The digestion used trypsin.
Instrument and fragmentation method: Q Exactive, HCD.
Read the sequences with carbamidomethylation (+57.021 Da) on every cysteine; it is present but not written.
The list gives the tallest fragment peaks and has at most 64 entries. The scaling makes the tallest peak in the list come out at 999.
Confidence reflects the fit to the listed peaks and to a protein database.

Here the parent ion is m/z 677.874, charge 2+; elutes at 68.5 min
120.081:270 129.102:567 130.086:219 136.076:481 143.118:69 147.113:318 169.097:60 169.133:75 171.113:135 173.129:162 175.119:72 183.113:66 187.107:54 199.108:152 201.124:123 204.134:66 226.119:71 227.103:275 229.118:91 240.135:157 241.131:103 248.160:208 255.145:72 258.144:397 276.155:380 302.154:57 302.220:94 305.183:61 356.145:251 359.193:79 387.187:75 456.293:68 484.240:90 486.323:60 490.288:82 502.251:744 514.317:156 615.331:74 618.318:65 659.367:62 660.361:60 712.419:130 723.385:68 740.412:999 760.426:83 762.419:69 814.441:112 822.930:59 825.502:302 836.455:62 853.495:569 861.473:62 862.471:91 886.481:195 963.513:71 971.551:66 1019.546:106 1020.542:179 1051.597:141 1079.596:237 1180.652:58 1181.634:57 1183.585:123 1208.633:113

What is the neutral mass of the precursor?
1353.733 Da, where the mass equals 2 times (m/z − 1.00728).

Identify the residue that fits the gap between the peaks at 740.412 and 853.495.
The gap comes to 113.083. The residue that fits is leucine or isoleucine (L/I), residue mass 113.084.

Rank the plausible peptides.
RLLMPEIPEEK, probability 99%

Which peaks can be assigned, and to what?
129.102 y(1)-H2O; 130.086 y(1)-NH3; 147.113 y(1); 199.108 PE-CO internal; 227.103 PE internal; 258.144 y(2)-H2O; 276.155 y(2); 356.145 PEE internal; 387.187 y(3)-H2O; 484.240 y(4)-H2O; 486.323 a(4); 502.251 y(4); 514.317 b(4); 615.331 y(5); 712.419 a(6); 723.385 b(6)-NH3; 740.412 b(6); 825.502 a(7); 853.495 b(7); 1051.597 a(9); 1079.596 b(9); 1208.633 b(10)

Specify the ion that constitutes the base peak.
m/z 740.412 is identified as b(6), representing the first 6 residues (RLLMPE), charge 1+.